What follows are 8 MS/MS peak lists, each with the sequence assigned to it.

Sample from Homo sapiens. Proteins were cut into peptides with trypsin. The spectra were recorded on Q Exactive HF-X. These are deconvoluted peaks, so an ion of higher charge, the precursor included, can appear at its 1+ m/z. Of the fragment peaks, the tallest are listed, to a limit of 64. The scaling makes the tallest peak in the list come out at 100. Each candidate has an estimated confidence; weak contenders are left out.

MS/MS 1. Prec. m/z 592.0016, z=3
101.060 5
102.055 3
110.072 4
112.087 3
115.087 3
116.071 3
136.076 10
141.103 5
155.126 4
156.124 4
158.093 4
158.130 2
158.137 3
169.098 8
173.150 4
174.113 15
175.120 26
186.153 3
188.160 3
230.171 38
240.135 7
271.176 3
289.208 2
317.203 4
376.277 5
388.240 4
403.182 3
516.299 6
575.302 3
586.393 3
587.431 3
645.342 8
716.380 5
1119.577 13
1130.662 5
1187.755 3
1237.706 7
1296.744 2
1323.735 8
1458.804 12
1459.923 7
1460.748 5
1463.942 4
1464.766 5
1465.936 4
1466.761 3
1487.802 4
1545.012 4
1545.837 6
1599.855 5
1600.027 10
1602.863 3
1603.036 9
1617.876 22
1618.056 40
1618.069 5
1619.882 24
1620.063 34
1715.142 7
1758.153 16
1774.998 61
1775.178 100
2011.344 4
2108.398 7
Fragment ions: 102.06 = E immonium | 112.09 = R-NH3 immonium | 136.08 = Y immonium | 158.09 = y1-NH3 | 175.12 = y1 | 230.17 = whole tag | 271.18 = y2-NH3 | 289.21 = a1 | 317.20 = b1 | 388.24 = b2 | 516.30 = b3 | 645.34 = b4 | 716.38 = b5 | 1323.74 = b8
Peptide call: [TMT6plex]-SAQEAYK[TMT6plex]SYIR (fairly confident)
Modifications: a TMT 6/10/11-plex tag on the N-terminus and a TMT 6/10/11-plex tag on K7 | Backbone bonds with an ion: 7 of 10 | Neutral mass: 1772.983 Da

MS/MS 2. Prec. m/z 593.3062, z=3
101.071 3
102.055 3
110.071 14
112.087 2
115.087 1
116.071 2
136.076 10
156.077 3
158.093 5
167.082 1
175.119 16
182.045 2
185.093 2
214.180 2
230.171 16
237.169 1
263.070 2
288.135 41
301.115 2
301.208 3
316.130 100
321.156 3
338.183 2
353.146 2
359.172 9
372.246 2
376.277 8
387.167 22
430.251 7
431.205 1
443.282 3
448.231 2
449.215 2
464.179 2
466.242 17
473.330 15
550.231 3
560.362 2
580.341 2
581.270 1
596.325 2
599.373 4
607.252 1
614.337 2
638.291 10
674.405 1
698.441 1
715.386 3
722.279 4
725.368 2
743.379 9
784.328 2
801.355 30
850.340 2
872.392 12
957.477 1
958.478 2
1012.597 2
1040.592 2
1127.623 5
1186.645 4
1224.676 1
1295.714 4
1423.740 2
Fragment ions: 102.06 = E immonium | 230.17 = whole tag | 237.17 = y2++ | 301.21 = b1 | 376.28 = y1 | 430.25 = b2 | 473.33 = y2 | 560.36 = y3 | 596.33 = b4-H2O | 614.34 = b4 | 674.41 = y4 | 715.39 = a5 | 725.37 = b5-H2O | 743.38 = b5 | 957.48 = b7
Peptide call: [TMT6plex]-AEPSEVDM[Oxidation]NSPK[TMT6plex] (fairly confident)
Modifications: a TMT 6/10/11-plex tag on the N-terminus, oxidation on M8 and a TMT 6/10/11-plex tag on K12 | Backbone bonds with an ion: 9 of 11 | Neutral mass: 1776.897 Da

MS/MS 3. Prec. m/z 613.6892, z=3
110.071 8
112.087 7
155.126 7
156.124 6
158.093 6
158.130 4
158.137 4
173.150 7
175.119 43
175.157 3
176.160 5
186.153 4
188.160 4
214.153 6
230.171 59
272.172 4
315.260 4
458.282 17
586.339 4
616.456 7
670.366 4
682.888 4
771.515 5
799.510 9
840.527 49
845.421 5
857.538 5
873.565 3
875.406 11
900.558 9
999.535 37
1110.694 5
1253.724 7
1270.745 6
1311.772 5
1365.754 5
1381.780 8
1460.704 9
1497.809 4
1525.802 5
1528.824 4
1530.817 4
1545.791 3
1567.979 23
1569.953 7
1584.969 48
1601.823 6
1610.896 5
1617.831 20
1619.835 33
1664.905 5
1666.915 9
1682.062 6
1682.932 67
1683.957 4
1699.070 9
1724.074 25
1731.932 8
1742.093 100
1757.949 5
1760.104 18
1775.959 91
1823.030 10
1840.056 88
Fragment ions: 110.07 = H immonium | 112.09 = R-NH3 immonium | 158.09 = y1-NH3 | 175.12 = y1 | 230.17 = whole tag | 315.26 = a1 | 458.28 = b2 | 586.34 = b3 | 670.37 = y6 | 1253.72 = y9 | 1270.75 = b7 | 1381.78 = y10
Peptide call: [TMT6plex]-IDQPK[TMT6plex]ETHSIGR (fairly confident)
Modifications: a TMT 6/10/11-plex tag on the N-terminus and a TMT 6/10/11-plex tag on K5 | Backbone bonds with an ion: 5 of 11 | Neutral mass: 1838.046 Da

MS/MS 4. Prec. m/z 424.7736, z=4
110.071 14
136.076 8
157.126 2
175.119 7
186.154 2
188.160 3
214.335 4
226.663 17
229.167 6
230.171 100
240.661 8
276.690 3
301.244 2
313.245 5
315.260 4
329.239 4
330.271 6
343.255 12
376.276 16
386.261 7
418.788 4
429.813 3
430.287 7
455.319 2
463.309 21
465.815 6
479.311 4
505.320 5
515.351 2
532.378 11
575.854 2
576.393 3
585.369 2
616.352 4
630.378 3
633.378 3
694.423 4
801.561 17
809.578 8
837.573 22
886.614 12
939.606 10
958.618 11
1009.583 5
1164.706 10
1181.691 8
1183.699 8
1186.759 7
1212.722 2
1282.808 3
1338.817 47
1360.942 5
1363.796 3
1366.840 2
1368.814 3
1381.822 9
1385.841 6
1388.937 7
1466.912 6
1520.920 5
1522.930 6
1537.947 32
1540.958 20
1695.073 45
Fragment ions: 136.08 = Y immonium | 230.17 = whole tag | 301.24 = a1 | 329.24 = b1 | 376.28 = y1 | 430.29 = b2 | 515.35 = y2-NH3 | 532.38 = y2 | 575.85 = y5-NH3++ | 630.38 = y3-NH3 | 886.61 = b4 | 1164.71 = b6
Peptide call: [TMT6plex]-VTVK[TMT6plex]YDRK[TMT6plex] (fairly confident)
Modifications: a TMT 6/10/11-plex tag on the N-terminus, a TMT 6/10/11-plex tag on K4 and a TMT 6/10/11-plex tag on K8 | Backbone bonds with an ion: 5 of 7 | Neutral mass: 1695.065 Da

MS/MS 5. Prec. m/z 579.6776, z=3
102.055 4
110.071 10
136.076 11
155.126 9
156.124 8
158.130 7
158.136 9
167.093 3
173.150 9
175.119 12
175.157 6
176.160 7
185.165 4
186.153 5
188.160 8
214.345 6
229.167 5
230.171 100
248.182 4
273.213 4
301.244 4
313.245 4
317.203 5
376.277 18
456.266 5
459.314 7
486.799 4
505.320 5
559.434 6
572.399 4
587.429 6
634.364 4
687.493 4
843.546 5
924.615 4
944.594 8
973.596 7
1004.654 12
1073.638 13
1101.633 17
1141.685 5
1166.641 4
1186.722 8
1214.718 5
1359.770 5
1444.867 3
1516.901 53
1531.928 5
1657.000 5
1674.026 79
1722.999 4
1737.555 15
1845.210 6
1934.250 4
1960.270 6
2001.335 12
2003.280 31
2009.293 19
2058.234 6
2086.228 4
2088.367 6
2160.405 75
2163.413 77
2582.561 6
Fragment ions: 102.06 = E immonium | 230.17 = whole tag | 376.28 = y1 | 459.31 = y2-CH4SO | 486.80 = b4++ | 559.43 = a1 | 572.40 = y3-CH4SO | 587.43 = b1 | 687.49 = a2 | 843.55 = b3 | 1073.64 = a5 | 1101.63 = b5 | 1186.72 = a6 | 1214.72 = b6
Peptide call: [TMT6plex]-K[TMT6plex]QQEELM[Oxidation]K[TMT6plex] (fairly confident)
Modifications: a TMT 6/10/11-plex tag on the N-terminus, a TMT 6/10/11-plex tag on K1, oxidation on M7 and a TMT 6/10/11-plex tag on K8 | Backbone bonds with an ion: 6 of 7 | Neutral mass: 1736.011 Da

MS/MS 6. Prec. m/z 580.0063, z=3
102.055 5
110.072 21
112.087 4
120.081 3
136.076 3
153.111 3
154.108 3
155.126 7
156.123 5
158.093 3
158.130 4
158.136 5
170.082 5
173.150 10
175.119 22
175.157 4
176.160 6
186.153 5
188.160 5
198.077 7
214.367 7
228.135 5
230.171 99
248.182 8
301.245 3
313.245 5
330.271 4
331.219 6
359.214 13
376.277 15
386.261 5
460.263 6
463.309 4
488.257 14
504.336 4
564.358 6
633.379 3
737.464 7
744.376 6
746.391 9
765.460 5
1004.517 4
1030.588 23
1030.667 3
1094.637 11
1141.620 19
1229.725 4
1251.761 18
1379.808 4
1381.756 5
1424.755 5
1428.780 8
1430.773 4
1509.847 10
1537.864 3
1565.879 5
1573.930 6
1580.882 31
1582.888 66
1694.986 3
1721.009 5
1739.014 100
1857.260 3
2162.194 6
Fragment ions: 102.06 = E immonium | 230.17 = whole tag | 331.22 = a1 | 359.21 = b1 | 376.28 = y1 | 460.26 = a2 | 463.31 = y2 | 488.26 = b2 | 564.36 = y3 | 1379.81 = y8
Peptide call: [TMT6plex]-EEPTMK[TMT6plex]TSK[TMT6plex] (fairly confident)
Modifications: a TMT 6/10/11-plex tag on the N-terminus, a TMT 6/10/11-plex tag on K6 and a TMT 6/10/11-plex tag on K9 | Backbone bonds with an ion: 5 of 8 | Neutral mass: 1736.997 Da

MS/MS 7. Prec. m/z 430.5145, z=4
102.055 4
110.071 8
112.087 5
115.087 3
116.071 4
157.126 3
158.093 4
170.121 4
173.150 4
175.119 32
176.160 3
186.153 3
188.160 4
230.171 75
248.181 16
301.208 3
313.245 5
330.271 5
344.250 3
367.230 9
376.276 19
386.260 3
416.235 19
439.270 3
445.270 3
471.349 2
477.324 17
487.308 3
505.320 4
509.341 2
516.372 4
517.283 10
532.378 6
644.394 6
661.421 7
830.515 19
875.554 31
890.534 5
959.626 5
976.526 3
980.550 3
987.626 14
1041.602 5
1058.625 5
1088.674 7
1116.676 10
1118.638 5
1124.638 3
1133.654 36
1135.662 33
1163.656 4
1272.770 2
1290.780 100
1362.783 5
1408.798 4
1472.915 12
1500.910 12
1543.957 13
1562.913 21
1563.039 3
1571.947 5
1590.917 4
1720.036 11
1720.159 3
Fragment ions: 102.06 = E immonium | 112.09 = R-NH3 immonium | 230.17 = whole tag | 376.28 = y1 | 445.27 = y5++ | 487.31 = y2-H2O | 505.32 = y2 | 644.39 = y3-NH3 | 661.42 = y3 | 830.52 = b4 | 1041.60 = b6-NH3 | 1058.63 = b6
Peptide call: [TMT6plex]-K[TMT6plex]GADLDREK[TMT6plex] (fairly confident)
Modifications: a TMT 6/10/11-plex tag on the N-terminus, a TMT 6/10/11-plex tag on K1 and a TMT 6/10/11-plex tag on K9 | Backbone bonds with an ion: 4 of 8 | Neutral mass: 1718.029 Da

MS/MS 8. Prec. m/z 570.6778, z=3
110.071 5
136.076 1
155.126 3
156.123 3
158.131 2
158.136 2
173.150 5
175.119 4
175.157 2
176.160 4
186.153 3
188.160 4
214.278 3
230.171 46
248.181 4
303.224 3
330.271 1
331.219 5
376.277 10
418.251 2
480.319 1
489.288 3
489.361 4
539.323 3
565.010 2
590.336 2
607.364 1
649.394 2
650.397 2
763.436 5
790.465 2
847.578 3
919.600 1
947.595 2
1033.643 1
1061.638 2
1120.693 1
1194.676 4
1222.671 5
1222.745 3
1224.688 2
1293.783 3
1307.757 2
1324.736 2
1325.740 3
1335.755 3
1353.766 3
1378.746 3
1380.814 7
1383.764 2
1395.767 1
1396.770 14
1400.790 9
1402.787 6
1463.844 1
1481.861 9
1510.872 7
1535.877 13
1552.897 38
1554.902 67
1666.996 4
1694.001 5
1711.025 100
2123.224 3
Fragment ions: 230.17 = whole tag | 303.22 = a1 | 331.22 = b1 | 376.28 = y1 | 418.25 = b2 | 489.29 = b3 | 489.36 = y2 | 590.34 = b4 | 649.39 = y3 | 763.44 = y4 | 919.60 = a5 | 947.60 = b5 | 1033.64 = a6 | 1061.64 = b6 | 1120.69 = y5
Peptide call: [TMT6plex]-TSATK[TMT6plex]NC[Carbamidomethyl]LK[TMT6plex] (fairly confident)
Modifications: a TMT 6/10/11-plex tag on the N-terminus, a TMT 6/10/11-plex tag on K5, carbamidomethylation on C7 and a TMT 6/10/11-plex tag on K9 | Backbone bonds with an ion: 8 of 8 | Neutral mass: 1709.012 Da